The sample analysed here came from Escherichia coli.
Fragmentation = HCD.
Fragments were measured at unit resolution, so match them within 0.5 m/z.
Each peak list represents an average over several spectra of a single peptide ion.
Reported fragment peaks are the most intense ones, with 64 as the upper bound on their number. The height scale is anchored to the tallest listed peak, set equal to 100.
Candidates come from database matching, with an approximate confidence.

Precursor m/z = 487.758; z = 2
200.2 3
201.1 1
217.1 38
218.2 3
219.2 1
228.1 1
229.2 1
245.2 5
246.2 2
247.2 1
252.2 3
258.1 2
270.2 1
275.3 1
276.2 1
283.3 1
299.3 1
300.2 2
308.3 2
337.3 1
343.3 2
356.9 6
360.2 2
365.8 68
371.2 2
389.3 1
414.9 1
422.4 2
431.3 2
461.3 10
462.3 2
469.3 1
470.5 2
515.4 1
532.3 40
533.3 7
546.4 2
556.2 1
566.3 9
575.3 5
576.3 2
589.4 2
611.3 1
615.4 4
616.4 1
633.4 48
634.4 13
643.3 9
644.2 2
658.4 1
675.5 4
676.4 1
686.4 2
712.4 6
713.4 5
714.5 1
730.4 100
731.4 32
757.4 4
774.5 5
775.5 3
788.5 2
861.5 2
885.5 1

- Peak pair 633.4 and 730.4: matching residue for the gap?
  A residue mass of 97.1, that of proline (P), matches the observed gap of 97.0.

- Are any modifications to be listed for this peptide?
  Modifications to report: none.

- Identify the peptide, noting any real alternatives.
  #1 IMPTATNAR - firm

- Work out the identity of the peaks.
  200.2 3 none
201.1 1 none
217.1 38 a2
218.2 3 none
219.2 1 none
228.1 1 none
229.2 1 none
245.2 5 b2
246.2 2 none
247.2 1 none
252.2 3 none
258.1 2 none
270.2 1 none
275.3 1 none
276.2 1 none
283.3 1 none
299.3 1 none
300.2 2 none
308.3 2 none
337.3 1 none
343.3 2 none
356.9 6 none
360.2 2 y3
365.8 68 y7^2+
371.2 2 none
389.3 1 none
414.9 1 none
422.4 2 none
431.3 2 y8^2+
461.3 10 y4
462.3 2 y4 13C
469.3 1 none
470.5 2 none
515.4 1 none
532.3 40 y5
533.3 7 y5 13C
546.4 2 none
556.2 1 none
566.3 9 none
575.3 5 none
576.3 2 none
589.4 2 none
611.3 1 none
615.4 4 none
616.4 1 none
633.4 48 y6
634.4 13 y6 13C
643.3 9 none
644.2 2 none
658.4 1 none
675.5 4 none
676.4 1 none
686.4 2 none
712.4 6 none
713.4 5 none
714.5 1 none
730.4 100 y7
731.4 32 y7 13C
757.4 4 none
774.5 5 none
775.5 3 none
788.5 2 none
861.5 2 none
885.5 1 none

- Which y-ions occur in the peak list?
  y3, y4, y5, y6, y7 and y8.